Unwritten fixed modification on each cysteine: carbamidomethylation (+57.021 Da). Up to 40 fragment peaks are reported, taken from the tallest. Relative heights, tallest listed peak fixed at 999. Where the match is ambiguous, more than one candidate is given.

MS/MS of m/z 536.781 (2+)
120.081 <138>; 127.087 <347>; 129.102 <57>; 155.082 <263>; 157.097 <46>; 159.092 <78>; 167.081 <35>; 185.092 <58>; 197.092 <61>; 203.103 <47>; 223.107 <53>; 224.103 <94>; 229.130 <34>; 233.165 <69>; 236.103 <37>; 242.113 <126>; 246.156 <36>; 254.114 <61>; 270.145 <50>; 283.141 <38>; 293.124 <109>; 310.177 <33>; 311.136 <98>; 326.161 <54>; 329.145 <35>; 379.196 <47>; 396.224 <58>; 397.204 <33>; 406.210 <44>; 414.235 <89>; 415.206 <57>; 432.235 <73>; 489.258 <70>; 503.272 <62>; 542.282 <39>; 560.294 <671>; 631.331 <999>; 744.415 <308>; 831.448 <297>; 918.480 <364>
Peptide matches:
1) GPSSLAGAWRA	0.99
Modifications: none
Molecular formula: C47H73N15O14
Precursor neutral mass: 1071.547 Da
Order not shown by the fragments: G1-P2, R10-A11
Matched peaks: y2 = 246.156, y3 = 432.235, y4 = 503.272, y5 = 560.294, y6 = 631.331, y7 = 744.415, y8 = 831.448, y9 = 918.480, b2 = 155.082, b3 = 242.113, b4 = 329.145, y2-17 = 229.130, y3-17 = 415.206, b3-18 = 224.103, b4-18 = 311.136, a2 = 127.087, int(PS-28) = 157.097, int(PS-18) = 167.081, int(PS) = 185.092, imm. W = 159.092

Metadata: Conditions of this sample: run type: standard. Fragmentation was carried out by HCD. No biological sample was used; the peptides were synthesised.